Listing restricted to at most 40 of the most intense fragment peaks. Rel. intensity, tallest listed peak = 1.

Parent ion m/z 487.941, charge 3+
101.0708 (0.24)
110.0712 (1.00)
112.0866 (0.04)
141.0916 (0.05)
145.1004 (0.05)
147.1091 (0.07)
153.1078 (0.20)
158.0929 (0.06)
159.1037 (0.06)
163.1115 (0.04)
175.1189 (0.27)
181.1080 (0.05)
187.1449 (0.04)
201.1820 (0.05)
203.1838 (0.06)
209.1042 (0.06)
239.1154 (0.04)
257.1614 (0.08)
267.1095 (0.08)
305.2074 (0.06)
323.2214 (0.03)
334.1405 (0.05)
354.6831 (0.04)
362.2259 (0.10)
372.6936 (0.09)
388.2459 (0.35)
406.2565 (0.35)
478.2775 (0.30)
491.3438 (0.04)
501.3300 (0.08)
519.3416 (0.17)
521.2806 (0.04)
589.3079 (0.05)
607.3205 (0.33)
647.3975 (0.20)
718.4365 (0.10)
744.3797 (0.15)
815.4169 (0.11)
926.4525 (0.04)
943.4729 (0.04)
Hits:
#1 [iTRAQ8plex]-TIQAHEGFVR (almost certain, 99%)
Modifications: an iTRAQ 8-plex tag on the N-terminus
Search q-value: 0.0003
Species: Capra hircus
Peak annotations: 110.0712: immonium H, 406.2565: b1, 607.3205: y5, 478.2775: y4, 175.1189: y1, 101.0708: immonium Q, 647.3975: b3, 519.3416: b2, 744.3797: y6, 815.4169: y7, 718.4365: b4, 372.6936: y6++, 257.1614: y2-NH3, 501.3300: b2-H2O, 267.1095: int. HE, 158.0929: y1-NH3, 209.1042: int. AH, 181.1080: int. AH-CO, 334.1405: int. EGF, 589.3079: y5-H2O, 239.1154: int. HE-CO, 926.4525: y8-NH3, 943.4729: y8, 491.3438: a2, 521.2806: b7++, 112.0866: immonium R-NH3

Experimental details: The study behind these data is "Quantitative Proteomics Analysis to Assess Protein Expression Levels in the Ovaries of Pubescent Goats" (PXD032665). The biological material was derived from Capra hircus. Experimental condition: strain: Anhui white goat; material: ovary; itraq mix: prepubertal and pubertal ovaries. Cleavage enzyme: trypsin. Instrument = Q Exactive HF.